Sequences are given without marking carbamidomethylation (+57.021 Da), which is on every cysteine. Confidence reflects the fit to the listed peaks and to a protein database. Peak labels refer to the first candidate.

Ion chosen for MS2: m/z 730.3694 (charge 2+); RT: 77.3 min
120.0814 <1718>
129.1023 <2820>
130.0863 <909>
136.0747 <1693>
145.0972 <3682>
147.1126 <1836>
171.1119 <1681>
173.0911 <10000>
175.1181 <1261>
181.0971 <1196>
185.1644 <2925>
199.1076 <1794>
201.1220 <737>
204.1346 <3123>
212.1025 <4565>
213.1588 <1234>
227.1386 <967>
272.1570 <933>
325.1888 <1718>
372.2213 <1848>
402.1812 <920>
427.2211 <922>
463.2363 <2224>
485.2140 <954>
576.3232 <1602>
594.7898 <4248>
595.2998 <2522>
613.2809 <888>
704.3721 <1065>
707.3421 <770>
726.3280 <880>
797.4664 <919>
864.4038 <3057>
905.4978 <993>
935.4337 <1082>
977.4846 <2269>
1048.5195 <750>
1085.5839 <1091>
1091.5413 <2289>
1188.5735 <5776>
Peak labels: y(1) = 147.1126; y(4) = 576.3232; y(6) = 704.3721; y(7) = 864.4038; y(9) = 1091.5413; y(10) = 1188.5735; y(10)(2+) = 594.7898; b(3) = 272.1570; y(1)-H2O = 129.1023; y(1)-NH3 = 130.0863; y(3)-H2O = 372.2213; int(PLN) = 325.1888; int(PLNC) = 485.2140
Possible sequences:
  LASPLNCGAWDKK (prob. 98%)
Modified residues: only the fixed ones | Molecular formula: C64H102N18O19S | Error: -3.2 ppm | Matched intensity: 35% | Protein's organism: Rattus norvegicus

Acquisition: The sample material stems from Rattus norvegicus. Enzyme used for proteolysis: trypsin. Data acquired on Q Exactive.